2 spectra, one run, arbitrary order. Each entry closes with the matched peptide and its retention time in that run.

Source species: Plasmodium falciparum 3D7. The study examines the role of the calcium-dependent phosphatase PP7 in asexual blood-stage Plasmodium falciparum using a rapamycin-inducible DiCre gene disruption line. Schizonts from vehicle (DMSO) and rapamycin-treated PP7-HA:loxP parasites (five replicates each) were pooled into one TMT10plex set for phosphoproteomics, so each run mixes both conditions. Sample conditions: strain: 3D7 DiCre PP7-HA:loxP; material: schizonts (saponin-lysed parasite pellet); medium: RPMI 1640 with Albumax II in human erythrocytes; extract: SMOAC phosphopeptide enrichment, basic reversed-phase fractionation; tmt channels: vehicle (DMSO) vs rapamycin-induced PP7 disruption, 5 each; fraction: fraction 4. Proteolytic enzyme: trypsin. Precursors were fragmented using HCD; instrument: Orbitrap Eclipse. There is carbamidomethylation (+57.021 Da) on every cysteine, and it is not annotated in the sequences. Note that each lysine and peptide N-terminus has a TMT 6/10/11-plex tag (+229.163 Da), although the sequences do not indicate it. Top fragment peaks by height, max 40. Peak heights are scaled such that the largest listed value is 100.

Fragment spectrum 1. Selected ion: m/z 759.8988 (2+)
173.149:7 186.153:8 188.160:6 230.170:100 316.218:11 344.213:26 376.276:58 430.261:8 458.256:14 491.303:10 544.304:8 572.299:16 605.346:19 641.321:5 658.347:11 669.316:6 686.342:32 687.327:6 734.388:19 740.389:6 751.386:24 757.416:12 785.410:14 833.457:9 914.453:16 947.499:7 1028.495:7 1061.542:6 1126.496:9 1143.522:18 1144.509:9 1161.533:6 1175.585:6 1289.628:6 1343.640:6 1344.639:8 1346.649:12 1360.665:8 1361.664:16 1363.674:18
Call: NNNNVENDK (near certain, 99%)
Ions assigned:
173.149 7 unknown
186.153 8 unknown
188.160 6 unknown
230.170 100 whole tag
316.218 11 a1
344.213 26 b1
376.276 58 y1
430.261 8 a2
458.256 14 b2
491.303 10 y2
544.304 8 a3
572.299 16 b3
605.346 19 y3
641.321 5 unknown
658.347 11 a4
669.316 6 b4-NH3
686.342 32 b4
687.327 6 unknown
734.388 19 y4
740.389 6 unknown
751.386 24 precursor-NH3^2+
757.416 12 a5
785.410 14 b5
833.457 9 y5
914.453 16 b6
947.499 7 y6
1028.495 7 b7
1061.542 6 y7
1126.496 9 b8-NH3
1143.522 18 b8
1144.509 9 unknown
1161.533 6 unknown
1175.585 6 y8
1289.628 6 unknown
1343.640 6 unknown
1344.639 8 unknown
1346.649 12 unknown
1360.665 8 unknown
1361.664 16 unknown
1363.674 18 unknown
RT (min): 25.0

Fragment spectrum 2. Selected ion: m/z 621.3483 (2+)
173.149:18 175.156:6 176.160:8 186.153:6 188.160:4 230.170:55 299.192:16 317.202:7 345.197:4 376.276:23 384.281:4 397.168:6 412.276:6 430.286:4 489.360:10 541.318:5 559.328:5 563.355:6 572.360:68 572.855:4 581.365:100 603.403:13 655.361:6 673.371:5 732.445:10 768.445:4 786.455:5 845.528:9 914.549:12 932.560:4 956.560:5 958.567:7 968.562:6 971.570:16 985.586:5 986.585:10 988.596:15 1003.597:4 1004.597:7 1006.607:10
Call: S[Phospho]IEAGVK (near certain, 99%)
Ions assigned:
173.149 18 unknown
175.156 6 unknown
176.160 8 unknown
186.153 6 unknown
188.160 4 unknown
230.170 55 whole tag
299.192 16 unknown
317.202 7 unknown
345.197 4 unknown
376.276 23 y1
384.281 4 unknown
397.168 6 b1
412.276 6 b2-H3PO4
430.286 4 unknown
489.360 10 unknown
541.318 5 b3-H3PO4
559.328 5 unknown
563.355 6 unknown
572.360 68 precursor-H3PO4^2+
572.855 4 unknown
581.365 100 unknown
603.403 13 y4
655.361 6 unknown
673.371 5 unknown
732.445 10 y5
768.445 4 b6-H3PO4
786.455 5 unknown
845.528 9 y6
914.549 12 unknown
932.560 4 unknown
956.560 5 unknown
958.567 7 unknown
968.562 6 unknown
971.570 16 unknown
985.586 5 unknown
986.585 10 unknown
988.596 15 unknown
1003.597 4 unknown
1004.597 7 unknown
1006.607 10 unknown
RT (min): 71.1